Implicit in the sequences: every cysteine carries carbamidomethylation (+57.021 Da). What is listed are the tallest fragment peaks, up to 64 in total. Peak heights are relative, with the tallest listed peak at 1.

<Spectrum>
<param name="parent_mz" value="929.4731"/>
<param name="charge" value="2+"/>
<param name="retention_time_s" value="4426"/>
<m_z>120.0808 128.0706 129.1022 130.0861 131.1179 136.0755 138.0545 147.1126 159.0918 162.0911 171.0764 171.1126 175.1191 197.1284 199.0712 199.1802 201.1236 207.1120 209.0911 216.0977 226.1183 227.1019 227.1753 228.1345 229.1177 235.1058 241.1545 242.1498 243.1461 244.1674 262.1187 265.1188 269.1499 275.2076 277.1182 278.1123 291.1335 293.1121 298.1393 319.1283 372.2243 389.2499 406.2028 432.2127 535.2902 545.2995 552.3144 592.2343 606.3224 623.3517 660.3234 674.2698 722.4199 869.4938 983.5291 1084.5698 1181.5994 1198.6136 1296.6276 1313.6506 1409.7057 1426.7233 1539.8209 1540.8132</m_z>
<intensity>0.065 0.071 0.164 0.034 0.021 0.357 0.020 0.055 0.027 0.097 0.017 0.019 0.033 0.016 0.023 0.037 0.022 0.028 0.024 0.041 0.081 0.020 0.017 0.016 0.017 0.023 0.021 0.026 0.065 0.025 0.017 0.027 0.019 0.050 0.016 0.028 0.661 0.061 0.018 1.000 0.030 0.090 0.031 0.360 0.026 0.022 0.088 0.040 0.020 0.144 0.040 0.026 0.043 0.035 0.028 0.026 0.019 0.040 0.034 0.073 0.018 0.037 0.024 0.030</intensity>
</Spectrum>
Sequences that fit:
- [Delta:H(2)C(2)]-YELIDNTNFVAYNKK, good
Mods: an acetaldehyde adduct on the N-terminus
Calculated mass: 1856.9309 Da
Error: +0.4 ppm
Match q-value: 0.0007
Species: Treponema denticola
Order not fixed by the main ion series: Y1-E2
Peak assignments:
319.1283 b2
291.1335 a2
432.2127 b3
136.0755 imm. Y
129.1022 y1-H2O
623.3517 y5
162.0911 a1
389.2499 y3
552.3144 y4
1313.6506 y11
243.1461 internal-NK
120.0808 imm. F
147.1126 y1
275.2076 y2
722.4199 y6
216.0977 internal-NT
660.3234 b5
1198.6136 y10
199.1802 internal-LI-CO
1426.7233 y12
869.4938 y7
130.0861 y1-NH3
1296.6276 y11-NH3
1540.8132 y13 isotope
372.2243 y3-NH3
278.1123 internal-YN
983.5291 y8
207.1120 internal-AY-CO
1084.5698 y9
535.2902 y4-NH3
1539.8209 y13
235.1058 internal-AY
545.2995 b4
201.1236 internal-ID-CO
606.3224 y5-NH3
1181.5994 y10-NH3
171.1126 internal-VA
1409.7057 y12-NH3
262.1187 internal-NF
229.1177 internal-ID
227.1753 internal-LI

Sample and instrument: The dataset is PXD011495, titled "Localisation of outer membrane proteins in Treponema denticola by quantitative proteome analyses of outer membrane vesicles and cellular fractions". In terms of species, the sample is from Treponema denticola ATCC 35405. Sample conditions: strain: ATCC 35405. Proteins were digested with trypsin. Recorded on Q Exactive.